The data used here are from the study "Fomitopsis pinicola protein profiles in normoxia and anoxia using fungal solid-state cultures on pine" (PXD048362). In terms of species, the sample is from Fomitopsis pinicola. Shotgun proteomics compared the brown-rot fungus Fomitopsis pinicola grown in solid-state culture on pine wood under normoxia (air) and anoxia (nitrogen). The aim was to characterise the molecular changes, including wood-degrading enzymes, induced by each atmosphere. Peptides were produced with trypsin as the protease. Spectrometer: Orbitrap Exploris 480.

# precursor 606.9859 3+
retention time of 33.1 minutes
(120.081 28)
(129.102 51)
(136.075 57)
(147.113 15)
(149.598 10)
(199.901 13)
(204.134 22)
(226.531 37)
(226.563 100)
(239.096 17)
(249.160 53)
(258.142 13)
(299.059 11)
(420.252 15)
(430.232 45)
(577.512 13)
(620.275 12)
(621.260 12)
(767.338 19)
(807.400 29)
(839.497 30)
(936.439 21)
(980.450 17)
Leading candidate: KM[+15.9949]GATDFVNPAKLPEGK, high, 90%
PTMs: oxidation on M2
Formula: C80H131N21O25S
Monoisotopic mass: 1817.9346 Da
Bonds covered: 6 of 16
Precursor neutral mass: 1817.936 Da
Assignments: 129.102 y1-H2O | 430.232 y4 | 839.497 y8 | 120.081 immonium F | 204.134 y2 | 767.338 b7 | 980.450 b9 | 420.252 y8++ | 147.113 y1 | 620.275 b6